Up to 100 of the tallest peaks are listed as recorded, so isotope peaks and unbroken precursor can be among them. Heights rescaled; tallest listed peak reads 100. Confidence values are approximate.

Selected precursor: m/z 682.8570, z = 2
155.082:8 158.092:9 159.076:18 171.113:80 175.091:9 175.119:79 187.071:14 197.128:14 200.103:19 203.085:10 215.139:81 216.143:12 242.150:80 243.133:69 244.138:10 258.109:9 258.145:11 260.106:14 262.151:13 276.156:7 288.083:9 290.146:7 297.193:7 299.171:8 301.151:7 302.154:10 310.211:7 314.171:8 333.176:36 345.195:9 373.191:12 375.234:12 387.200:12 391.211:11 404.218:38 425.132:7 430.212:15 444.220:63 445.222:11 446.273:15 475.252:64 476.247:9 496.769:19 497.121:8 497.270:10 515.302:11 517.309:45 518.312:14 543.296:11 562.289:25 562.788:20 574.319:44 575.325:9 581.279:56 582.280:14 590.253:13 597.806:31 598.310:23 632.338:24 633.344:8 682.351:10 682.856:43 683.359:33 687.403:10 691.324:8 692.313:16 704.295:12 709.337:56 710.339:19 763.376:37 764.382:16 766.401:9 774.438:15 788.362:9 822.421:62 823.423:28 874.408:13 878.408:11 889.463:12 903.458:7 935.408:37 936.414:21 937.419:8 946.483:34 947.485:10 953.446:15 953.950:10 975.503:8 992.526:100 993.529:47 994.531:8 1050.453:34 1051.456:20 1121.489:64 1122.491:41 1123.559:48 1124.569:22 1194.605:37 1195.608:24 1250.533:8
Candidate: GIAMGLIQHGPDR (0.99)
PTMs: none; Elemental formula: C58H97N19O17S; Calculated monoisotopic mass: 1363.7031 Da; Bond coverage: 11 of 12; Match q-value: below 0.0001; Organism: Ruegeria pomeroyi; Observed mass: 1363.699 Da; Order not fixed by the main ion series: G1-I2
Peak labels: 155.082: int. GP, 158.092: y1-17, 171.113: b2, 175.091: int. AM-28, 175.119: y1, 203.085: int. AM, 242.150: b3, 260.106: int. AMG, 290.146: y2, 302.154: int. MGL, 345.195: a4, 373.191: b4, 387.200: y3, 430.212: b5, 444.220: y4, 445.222: y4 iso1, 496.769: y9^2, 497.270: y9^2 iso1, 515.302: a6, 543.296: b6, 562.289: y10^2, 562.788: y10^2 iso1, 581.279: y5, 582.280: y5 iso1, 597.806: y11^2, 598.310: y11^2 iso1, 682.856: parent^2, 683.359: parent^2 iso1, 691.324: y6-18, 692.313: y6-17, 709.337: y6, 710.339: y6 iso1, 822.421: y7, 823.423: y7 iso1, 975.503: y9-17, 992.526: y9, 993.529: y9 iso1, 994.531: y9 iso2, 1123.559: y10, 1124.569: y10 iso1, 1194.605: y11, 1195.608: y11 iso1
Probably co-isolated: LEADGDMDAALSR (2+, m/z 682.31): 243.133: b2, 262.151: y2, 314.171: b3, 375.234: y3, 446.273: y4, 517.309: y5, 632.338: y6, 763.376: y7, 878.408: y8, 1050.453: y10, 1121.489: y11, 1250.533: y12

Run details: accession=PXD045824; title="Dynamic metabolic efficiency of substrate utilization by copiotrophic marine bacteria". Species in the dataset: Alteromonas macleodii and Ruegeria pomeroyi DSS-3. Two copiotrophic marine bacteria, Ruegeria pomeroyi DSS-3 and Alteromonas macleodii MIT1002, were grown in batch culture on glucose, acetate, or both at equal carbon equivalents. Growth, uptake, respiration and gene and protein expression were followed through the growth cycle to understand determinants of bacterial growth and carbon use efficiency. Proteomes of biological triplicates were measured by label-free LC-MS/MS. Sample details: strain: DSS-3; material: cells; medium: glucose + acetate. Digestion: trypsin. Measurements were performed with Orbitrap Fusion as the instrument.